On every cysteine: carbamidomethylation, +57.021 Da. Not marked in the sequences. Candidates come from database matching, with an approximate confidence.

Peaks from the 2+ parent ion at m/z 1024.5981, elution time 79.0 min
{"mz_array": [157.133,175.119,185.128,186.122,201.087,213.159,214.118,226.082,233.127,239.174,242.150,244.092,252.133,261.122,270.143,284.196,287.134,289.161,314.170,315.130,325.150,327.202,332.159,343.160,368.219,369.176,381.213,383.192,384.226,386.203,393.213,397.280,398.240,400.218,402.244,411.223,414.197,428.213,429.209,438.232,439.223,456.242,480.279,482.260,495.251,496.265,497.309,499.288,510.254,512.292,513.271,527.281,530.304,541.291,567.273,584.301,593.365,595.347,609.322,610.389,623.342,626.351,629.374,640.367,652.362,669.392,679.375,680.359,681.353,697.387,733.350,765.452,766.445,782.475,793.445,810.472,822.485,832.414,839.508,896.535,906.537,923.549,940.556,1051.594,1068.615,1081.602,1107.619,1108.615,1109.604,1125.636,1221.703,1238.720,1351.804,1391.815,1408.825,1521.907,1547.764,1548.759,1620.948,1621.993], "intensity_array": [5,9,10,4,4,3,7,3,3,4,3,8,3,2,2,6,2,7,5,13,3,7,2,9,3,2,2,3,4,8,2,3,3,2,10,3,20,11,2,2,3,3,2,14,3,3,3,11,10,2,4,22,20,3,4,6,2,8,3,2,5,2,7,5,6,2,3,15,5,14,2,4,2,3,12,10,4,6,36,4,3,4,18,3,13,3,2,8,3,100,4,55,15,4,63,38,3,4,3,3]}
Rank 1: IAENVLGLIGQTPLVQLNR
Reliability: secure, 99%
Modifications: none | Formula: C91H158N26O27 | Precursor mass error: +1.3 ppm | Explained intensity: 79% | Backbone bonds with an ion: 16 of 18 | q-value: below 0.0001 | Measured neutral mass: 2047.182 Da | Order taken from the database: I1-A2, P13-L14
Peaks accounted for: y1 at 175.119, y2 at 289.161, y3 at 402.244, y4 at 530.304, y5 at 629.374, y7 at 839.508, y8 at 940.556, y9 at 1068.615, y10 at 1125.636, y11 at 1238.720, y12 at 1351.804, y13 at 1408.825, y14 at 1521.907, b2 at 185.128, b3 at 314.170, b4 at 428.213, b5 at 527.281, b6 at 640.367, b7 at 697.387, b8 at 810.472, b9 at 923.549, y4-H2O at 512.292, y7-NH3 at 822.485, y9-NH3 at 1051.594, y10-H2O at 1107.619, y11-NH3 at 1221.703, b5-NH3 at 510.254, b6-NH3 at 623.342, b7-H2O at 679.375, b7-NH3 at 680.359, b8-NH3 at 793.445, a2 at 157.133, a4 at 400.218, a5 at 499.288, a7 at 669.392, a8 at 782.475, internal-NV-CO at 186.122, internal-AE at 201.087, internal-VL at 213.159, internal-NV at 214.118, internal-EN-H2O at 226.082, internal-QL at 242.150, internal-EN at 244.092, internal-LGL at 284.196, internal-GQT at 287.134, internal-AEN at 315.130, internal-ENV-H2O at 325.150, internal-NVL at 327.202, internal-ENV at 343.160, internal-NVLG at 384.226, internal-LGLI at 397.280, internal-AENV at 414.197, internal-ENVL at 456.242

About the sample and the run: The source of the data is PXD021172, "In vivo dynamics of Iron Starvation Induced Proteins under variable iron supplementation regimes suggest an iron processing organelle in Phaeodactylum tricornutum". The sample derives from Phaeodactylum tricornutum. Sample details: material: cells. Proteins were digested with trypsin. Instrument: Q Exactive Plus.